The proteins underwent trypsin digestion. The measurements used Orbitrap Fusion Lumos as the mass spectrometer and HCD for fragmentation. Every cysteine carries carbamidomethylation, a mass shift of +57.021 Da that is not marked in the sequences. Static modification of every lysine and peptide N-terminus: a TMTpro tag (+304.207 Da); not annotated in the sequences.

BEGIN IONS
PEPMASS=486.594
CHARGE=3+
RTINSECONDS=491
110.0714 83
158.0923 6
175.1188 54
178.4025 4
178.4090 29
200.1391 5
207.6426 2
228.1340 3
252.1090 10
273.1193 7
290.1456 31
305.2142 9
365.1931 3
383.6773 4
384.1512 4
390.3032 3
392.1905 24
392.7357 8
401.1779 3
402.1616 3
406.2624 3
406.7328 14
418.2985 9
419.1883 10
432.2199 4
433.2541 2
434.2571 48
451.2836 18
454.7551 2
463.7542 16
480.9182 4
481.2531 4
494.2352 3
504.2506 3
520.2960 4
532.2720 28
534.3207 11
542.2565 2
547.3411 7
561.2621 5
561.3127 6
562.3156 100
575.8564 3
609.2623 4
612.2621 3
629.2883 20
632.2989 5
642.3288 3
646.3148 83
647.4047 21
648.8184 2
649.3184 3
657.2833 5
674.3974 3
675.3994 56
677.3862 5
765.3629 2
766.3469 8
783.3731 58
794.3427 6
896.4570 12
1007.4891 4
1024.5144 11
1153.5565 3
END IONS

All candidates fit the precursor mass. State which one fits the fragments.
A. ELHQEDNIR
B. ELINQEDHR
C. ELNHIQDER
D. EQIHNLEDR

Answer: D
The b and y ion matches total 7 for A, 5 for B, 7 for C and 16 for D.

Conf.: 99%
Explained peaks:
immonium H 110.0714
y1-NH3 158.0923
y1 175.1188
internal-NL-CO 200.1391
internal-NL 228.1340
internal-HN 252.1090
y2-NH3 273.1193
y2 290.1456
whole tag 305.2142
internal-IHN 365.1931
y6-NH3++ 383.6773
y6++ 392.1905
y3-H2O 401.1779
y3-NH3 402.1616
a1 406.2624
b4++ 406.7328
y3 419.1883
b1 434.2571
b5++ 463.7542
precursor-NH3+++ 480.9182
precursor-NH3+++ M+1 481.2531
internal-HNLE 494.2352
y8-NH3++ 504.2506
b6++ 520.2960
y4 532.2720
a2 534.3207
b2 562.3156
y5-NH3 629.2883
b8++ 642.3288
y5 646.3148
a3 647.4047
b3 675.3994
y6-H2O 765.3629
y6-NH3 766.3469
y6 783.3731
y7 896.4570
y8-NH3 1007.4891
y8 1024.5144